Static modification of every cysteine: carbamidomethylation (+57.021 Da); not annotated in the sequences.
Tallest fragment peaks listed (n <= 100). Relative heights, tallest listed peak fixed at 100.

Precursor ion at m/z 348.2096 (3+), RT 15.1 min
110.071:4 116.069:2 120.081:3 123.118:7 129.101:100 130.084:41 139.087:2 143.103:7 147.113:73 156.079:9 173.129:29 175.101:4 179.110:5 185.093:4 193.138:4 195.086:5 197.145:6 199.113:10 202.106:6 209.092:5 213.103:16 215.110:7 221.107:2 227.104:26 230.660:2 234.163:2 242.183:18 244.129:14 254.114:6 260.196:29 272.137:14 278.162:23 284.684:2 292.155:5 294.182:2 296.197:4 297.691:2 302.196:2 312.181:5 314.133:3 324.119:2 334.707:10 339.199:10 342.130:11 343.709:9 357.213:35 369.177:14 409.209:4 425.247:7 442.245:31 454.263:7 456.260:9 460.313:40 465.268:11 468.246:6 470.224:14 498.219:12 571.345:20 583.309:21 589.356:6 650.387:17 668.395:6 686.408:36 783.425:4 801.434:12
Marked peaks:
129.101,y1-H2O
147.113,y1
179.110,b3 2+
209.092,int PE-H2O
227.104,int PE
230.660,y4 2+
242.183,b2
244.129,int KD
260.196,y2
292.155,b5 2+
324.119,int DPE-H2O
339.199,b3-H2O
342.130,int DPE
343.709,y6 2+
357.213,b3
454.263,b4
456.260,y8-H2O 2+
460.313,y4
465.268,y8 2+
470.224,int KDPE
571.345,y5-H2O
583.309,b5
589.356,y5
668.395,y6-H2O
686.408,y6
783.425,b7
801.434,y7
Interpretation: LKDPELSLK
Assignment confidence: 0.99
Modified residues: none; Molecular formula: C47H83N11O15; Matched intensity: 62%; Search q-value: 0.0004; Protein match: Vascular endothelial growth factor receptor 1 (FLT1, P17948); Protein's organism: Homo sapiens; Measured neutral mass: 1041.607 Da; Residues the ladder does not order: L6-S7

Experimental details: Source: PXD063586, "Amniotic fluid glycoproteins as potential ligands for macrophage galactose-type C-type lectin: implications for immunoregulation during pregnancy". Species: Homo sapiens. Conditions of this sample: material: amniotic fluid. Proteolysis: trypsin. Instrument for these spectra: Orbitrap Exploris 480.